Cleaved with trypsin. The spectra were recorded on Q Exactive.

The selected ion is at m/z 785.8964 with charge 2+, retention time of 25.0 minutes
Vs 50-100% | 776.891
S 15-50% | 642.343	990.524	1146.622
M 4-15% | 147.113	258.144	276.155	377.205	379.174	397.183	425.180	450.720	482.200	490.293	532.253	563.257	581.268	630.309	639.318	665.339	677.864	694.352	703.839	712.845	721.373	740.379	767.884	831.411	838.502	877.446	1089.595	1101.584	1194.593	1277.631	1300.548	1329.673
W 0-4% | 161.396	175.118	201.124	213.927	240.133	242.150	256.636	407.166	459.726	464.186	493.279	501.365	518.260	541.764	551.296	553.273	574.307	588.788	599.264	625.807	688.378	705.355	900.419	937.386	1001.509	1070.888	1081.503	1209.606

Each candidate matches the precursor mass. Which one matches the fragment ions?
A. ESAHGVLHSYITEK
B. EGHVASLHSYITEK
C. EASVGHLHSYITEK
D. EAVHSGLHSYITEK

A, i.e. ESAHGVLHSYITEK. Matched b and y ions per candidate: 21 for A, 15 for B, 16 for C and 15 for D.

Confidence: 99%
Ions assigned: 147.113: y1+ | 258.144: y2-H2O+ | 276.155: y2+ | 377.205: y3+ | 397.183: a4+ | 407.166: b4-H2O+ | 425.180: b4+ | 450.720: b9-H2O++ | 459.726: b9++ | 464.186: b5-H2O+ | 482.200: b5+ | 490.293: y4+ | 532.253: b10-H2O++ | 553.273: a6+ | 563.257: b6-H2O+ | 581.268: b6+ | 588.788: b11-H2O++ | 639.318: b12-H2O++ | 642.343: y11++ | 677.864: y12++ | 694.352: b7+ | 703.839: b13-H2O++ | 712.845: b13++ | 721.373: y13++ | 740.379: y6+ | 776.891: prec-H2O++ | 831.411: b8+ | 877.446: y7+ | 990.524: y8+ | 1081.503: b10+ | 1089.595: y9+ | 1146.622: y10+ | 1194.593: b11+ | 1277.631: b12-H2O+